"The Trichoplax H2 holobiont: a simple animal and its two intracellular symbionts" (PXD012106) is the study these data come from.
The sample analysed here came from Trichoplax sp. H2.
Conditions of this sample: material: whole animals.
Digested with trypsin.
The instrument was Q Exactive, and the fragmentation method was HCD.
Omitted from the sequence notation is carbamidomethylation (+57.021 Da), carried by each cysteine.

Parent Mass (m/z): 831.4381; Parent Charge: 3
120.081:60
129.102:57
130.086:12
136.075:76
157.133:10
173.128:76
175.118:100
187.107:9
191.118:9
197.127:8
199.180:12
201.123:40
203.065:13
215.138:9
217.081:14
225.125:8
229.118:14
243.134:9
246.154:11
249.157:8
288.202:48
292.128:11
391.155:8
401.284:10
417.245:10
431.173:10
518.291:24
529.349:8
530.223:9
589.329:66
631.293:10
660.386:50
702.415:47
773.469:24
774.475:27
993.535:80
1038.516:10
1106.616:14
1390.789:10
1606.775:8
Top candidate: SLSDVEIDSGVGNLLYQIATELR (confidence 0.99)
Modified residues: none
Calculated mass: 2491.2806 Da
Mass error: +4.8 ppm
Share of listed intensity explained: 63%
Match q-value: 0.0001
Order not fixed by the main ion series: S1-L2, S3-E6, I7-L14, Y16-Q17
Assigned peaks: 136.075 is immonium Y | 173.128 is a2+ | 175.118 is y1+ | 201.123 is b2+ | 203.065 is internal SD | 215.138 is internal EI-CO | 229.118 is internal VE | 243.134 is internal EI | 288.202 is y2+ | 292.128 is internal YQ | 417.245 is y3+ | 431.173 is internal SDVE | 518.291 is y4+ | 589.329 is y5+ | 631.293 is b6+ | 702.415 is y6+ | 993.535 is y8+ | 1106.616 is y9+